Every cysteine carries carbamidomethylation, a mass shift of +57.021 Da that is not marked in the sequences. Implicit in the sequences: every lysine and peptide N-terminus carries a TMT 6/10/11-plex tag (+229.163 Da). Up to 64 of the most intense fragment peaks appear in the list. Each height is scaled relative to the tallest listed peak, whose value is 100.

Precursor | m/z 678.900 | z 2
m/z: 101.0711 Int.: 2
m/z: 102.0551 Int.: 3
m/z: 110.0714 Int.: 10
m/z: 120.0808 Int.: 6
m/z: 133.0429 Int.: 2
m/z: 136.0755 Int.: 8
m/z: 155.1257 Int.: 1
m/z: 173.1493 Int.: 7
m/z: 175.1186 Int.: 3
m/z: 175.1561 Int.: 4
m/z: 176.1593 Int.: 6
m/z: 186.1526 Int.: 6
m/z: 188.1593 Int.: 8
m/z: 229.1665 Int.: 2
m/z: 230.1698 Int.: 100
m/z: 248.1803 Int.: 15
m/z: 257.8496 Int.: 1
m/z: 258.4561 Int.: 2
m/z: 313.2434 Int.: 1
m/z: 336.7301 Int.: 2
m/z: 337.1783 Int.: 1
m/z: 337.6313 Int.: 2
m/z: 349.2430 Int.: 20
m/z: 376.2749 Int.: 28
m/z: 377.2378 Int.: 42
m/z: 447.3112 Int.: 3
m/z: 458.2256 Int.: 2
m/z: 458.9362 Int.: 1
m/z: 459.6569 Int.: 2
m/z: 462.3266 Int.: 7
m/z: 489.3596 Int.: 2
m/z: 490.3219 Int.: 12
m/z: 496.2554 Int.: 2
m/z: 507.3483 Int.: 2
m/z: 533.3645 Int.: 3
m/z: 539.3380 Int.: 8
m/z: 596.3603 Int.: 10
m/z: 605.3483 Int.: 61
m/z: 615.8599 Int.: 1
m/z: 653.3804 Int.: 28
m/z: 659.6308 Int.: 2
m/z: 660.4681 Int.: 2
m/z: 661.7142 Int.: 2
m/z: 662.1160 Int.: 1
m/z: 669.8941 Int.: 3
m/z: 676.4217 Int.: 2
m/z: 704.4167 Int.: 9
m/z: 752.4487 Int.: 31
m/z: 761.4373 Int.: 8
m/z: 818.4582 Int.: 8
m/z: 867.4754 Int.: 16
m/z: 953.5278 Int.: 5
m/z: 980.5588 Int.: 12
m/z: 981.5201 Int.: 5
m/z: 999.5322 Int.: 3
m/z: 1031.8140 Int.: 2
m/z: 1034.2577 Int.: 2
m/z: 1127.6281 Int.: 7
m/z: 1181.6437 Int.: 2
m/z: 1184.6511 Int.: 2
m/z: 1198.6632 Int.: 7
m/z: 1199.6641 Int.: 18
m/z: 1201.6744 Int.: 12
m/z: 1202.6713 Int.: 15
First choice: FIDVGGYK
ID confidence: very high, 99%
Close rivals: none in contention
Elemental formula: C59[13C]8H103N11[15N]2O16
Calculated monoisotopic mass: 1355.7855 Da
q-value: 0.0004
Source protein: Serine/threonine-protein phosphatase 1 regulatory subunit 10 (Ppp1r10, Q80W00)
Position in protein: 66-73
Protein's organism: Mus musculus
Neutral mass: 1355.785 Da
Order taken from the database: none
Peak annotations:
m/z: 101.0711 Int.: 2 n/a
m/z: 102.0551 Int.: 3 n/a
m/z: 110.0714 Int.: 10 n/a
m/z: 120.0808 Int.: 6 immonium F
m/z: 133.0429 Int.: 2 n/a
m/z: 136.0755 Int.: 8 immonium Y
m/z: 155.1257 Int.: 1 n/a
m/z: 173.1493 Int.: 7 n/a
m/z: 175.1186 Int.: 3 n/a
m/z: 175.1561 Int.: 4 n/a
m/z: 176.1593 Int.: 6 n/a
m/z: 186.1526 Int.: 6 n/a
m/z: 188.1593 Int.: 8 n/a
m/z: 229.1665 Int.: 2 n/a
m/z: 230.1698 Int.: 100 whole tag
m/z: 248.1803 Int.: 15 n/a
m/z: 257.8496 Int.: 1 n/a
m/z: 258.4561 Int.: 2 n/a
m/z: 313.2434 Int.: 1 n/a
m/z: 336.7301 Int.: 2 n/a
m/z: 337.1783 Int.: 1 n/a
m/z: 337.6313 Int.: 2 n/a
m/z: 349.2430 Int.: 20 a1
m/z: 376.2749 Int.: 28 y1
m/z: 377.2378 Int.: 42 b1
m/z: 447.3112 Int.: 3 n/a
m/z: 458.2256 Int.: 2 n/a
m/z: 458.9362 Int.: 1 n/a
m/z: 459.6569 Int.: 2 n/a
m/z: 462.3266 Int.: 7 a2
m/z: 489.3596 Int.: 2 n/a
m/z: 490.3219 Int.: 12 b2
m/z: 496.2554 Int.: 2 n/a
m/z: 507.3483 Int.: 2 n/a
m/z: 533.3645 Int.: 3 n/a
m/z: 539.3380 Int.: 8 y2
m/z: 596.3603 Int.: 10 y3
m/z: 605.3483 Int.: 61 b3
m/z: 615.8599 Int.: 1 n/a
m/z: 653.3804 Int.: 28 y4
m/z: 659.6308 Int.: 2 n/a
m/z: 660.4681 Int.: 2 n/a
m/z: 661.7142 Int.: 2 n/a
m/z: 662.1160 Int.: 1 n/a
m/z: 669.8941 Int.: 3 prec-H2O^2+
m/z: 676.4217 Int.: 2 a4
m/z: 704.4167 Int.: 9 b4
m/z: 752.4487 Int.: 31 y5
m/z: 761.4373 Int.: 8 b5
m/z: 818.4582 Int.: 8 b6
m/z: 867.4754 Int.: 16 y6
m/z: 953.5278 Int.: 5 a7
m/z: 980.5588 Int.: 12 y7
m/z: 981.5201 Int.: 5 b7
m/z: 999.5322 Int.: 3 n/a
m/z: 1031.8140 Int.: 2 n/a
m/z: 1034.2577 Int.: 2 n/a
m/z: 1127.6281 Int.: 7 n/a
m/z: 1181.6437 Int.: 2 n/a
m/z: 1184.6511 Int.: 2 n/a
m/z: 1198.6632 Int.: 7 n/a
m/z: 1199.6641 Int.: 18 n/a
m/z: 1201.6744 Int.: 12 n/a
m/z: 1202.6713 Int.: 15 n/a

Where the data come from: organism=Mus musculus. Conditions of this sample: material: primary lung fibroblasts; tmt channels: control, hypoosmotic, hyperosmotic, low temperature, high temperature (duplicates) mixed in one run. Protease: trypsin. The measurements used Q Exactive as the mass spectrometer and HCD for fragmentation.